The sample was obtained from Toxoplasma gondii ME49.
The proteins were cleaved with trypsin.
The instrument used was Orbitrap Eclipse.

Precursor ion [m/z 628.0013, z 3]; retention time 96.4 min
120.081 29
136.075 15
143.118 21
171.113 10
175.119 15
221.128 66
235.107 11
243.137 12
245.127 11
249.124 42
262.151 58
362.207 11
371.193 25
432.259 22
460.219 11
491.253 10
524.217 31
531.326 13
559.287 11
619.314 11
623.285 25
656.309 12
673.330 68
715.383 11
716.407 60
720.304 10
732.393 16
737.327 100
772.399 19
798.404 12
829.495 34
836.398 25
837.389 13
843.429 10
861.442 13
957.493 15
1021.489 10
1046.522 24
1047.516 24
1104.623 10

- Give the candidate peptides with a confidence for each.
  1) AVYAEPFFQLGQVAVSR (confidence 99%)

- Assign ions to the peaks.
  * 120.081 = immonium F
* 136.075 = immonium Y
* 143.118 = a2
* 171.113 = b2
* 175.119 = y1
* 245.127 = y2-NH3
* 262.151 = y2
* 432.259 = y4
* 531.326 = y5
* 716.407 = y7
* 829.495 = y8
* 1104.623 = y10
Looks chimeric with: TFLEQLENAVNVM[+15.9949]DSR (3+), giving b2 249.124, b3 362.207, b4 491.253, y4 524.217, b5 619.314, y5 623.285, b6 732.393, y6 737.327, y7 836.398, b7 861.442, b9 1046.522